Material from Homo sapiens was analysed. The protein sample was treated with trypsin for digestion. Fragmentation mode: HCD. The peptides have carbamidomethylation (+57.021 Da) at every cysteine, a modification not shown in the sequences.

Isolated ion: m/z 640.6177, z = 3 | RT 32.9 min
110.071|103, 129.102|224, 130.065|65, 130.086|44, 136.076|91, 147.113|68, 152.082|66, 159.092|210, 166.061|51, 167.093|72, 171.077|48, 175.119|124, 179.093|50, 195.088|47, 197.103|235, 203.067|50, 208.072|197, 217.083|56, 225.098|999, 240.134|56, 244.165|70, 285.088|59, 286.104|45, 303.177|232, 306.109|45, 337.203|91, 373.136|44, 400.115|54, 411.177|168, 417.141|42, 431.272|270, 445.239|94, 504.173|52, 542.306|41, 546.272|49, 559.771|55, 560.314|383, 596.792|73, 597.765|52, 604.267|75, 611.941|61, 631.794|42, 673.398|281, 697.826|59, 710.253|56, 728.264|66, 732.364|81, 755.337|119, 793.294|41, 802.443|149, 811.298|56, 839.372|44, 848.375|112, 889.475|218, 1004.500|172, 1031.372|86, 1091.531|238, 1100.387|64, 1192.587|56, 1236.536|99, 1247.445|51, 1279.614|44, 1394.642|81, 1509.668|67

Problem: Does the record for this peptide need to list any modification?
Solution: Nope.

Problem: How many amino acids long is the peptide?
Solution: 17 amino acid residues.

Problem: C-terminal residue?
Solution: Arginine (R)

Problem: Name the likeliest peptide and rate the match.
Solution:
1) SHWDDSTSDSELEKGAR (secure)

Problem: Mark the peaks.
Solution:
* 110.071 = imm H
* 159.092 = imm W
* 175.119 = y1
* 197.103 = a2
* 203.067 = internal DS
* 217.083 = internal SE
* 225.098 = b2
* 303.177 = y3
* 337.203 = y6²⁺
* 411.177 = b3
* 417.141 = internal WDD
* 431.272 = y4
* 445.239 = y8²⁺
* 504.173 = internal WDDS
* 542.306 = y5-H2O
* 546.272 = y10²⁺
* 560.314 = y5
* 596.792 = y11²⁺
* 631.794 = y12-NH3²⁺
* 673.398 = y6
* 697.826 = y13²⁺
* 710.253 = b6-H2O
* 728.264 = b6
* 755.337 = y14²⁺
* 802.443 = y7
* 811.298 = b7-H2O
* 839.372 = y15-H2O²⁺
* 848.375 = y15²⁺
* 889.475 = y8
* 1004.500 = y9
* 1031.372 = b9
* 1091.531 = y10
* 1100.387 = b10-H2O
* 1192.587 = y11
* 1247.445 = b11
* 1279.614 = y12
* 1394.642 = y13
* 1509.668 = y14

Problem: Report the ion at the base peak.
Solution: What appears at m/z 225.098 is b2, namely the first 2 residues (SH), charge 1+.

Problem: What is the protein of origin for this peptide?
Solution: Microtubule-associated protein 1A (MAP1A, P78559), residues 2099 to 2115.